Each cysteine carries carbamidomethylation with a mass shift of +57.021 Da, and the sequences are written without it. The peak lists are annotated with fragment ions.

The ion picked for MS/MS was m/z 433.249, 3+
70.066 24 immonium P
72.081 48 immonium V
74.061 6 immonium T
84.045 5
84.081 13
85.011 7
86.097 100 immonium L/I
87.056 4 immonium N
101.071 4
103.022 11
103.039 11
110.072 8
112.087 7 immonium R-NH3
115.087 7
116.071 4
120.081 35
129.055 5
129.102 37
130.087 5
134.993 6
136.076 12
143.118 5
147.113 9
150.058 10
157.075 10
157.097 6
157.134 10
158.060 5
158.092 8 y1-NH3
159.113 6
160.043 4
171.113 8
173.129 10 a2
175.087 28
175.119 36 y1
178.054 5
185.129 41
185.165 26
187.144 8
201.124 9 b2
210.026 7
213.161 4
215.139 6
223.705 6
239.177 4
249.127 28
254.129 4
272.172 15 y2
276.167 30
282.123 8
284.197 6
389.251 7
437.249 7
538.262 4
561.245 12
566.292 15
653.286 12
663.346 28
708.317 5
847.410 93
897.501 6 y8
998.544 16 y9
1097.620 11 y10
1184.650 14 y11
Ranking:
1. LSVTLNNAGRPR: 0.99
PTMs: none
Monoisotopic mass: 1296.7262 Da
Matched intensity: 33%
From protein: Vacuolar amino acid transporter 1 (AVT1, P47082)
Residues: 114-125
Protein's organism: Saccharomyces cerevisiae
Measured neutral mass: 1296.725 Da

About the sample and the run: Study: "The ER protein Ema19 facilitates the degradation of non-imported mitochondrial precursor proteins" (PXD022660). The study's record names Chlamydomonas reinhardtii and Saccharomyces cerevisiae. Sample details: material: cell lysate; medium: full medium with 2% glucose; extract: GFP-Trap co-immunoprecipitation, on-bead tryptic digest. Cleaved with trypsin. Instrument | Q Exactive HF. The peak lists were processed by MaxQuant, which moves fragments of known charge to their 1+ m/z.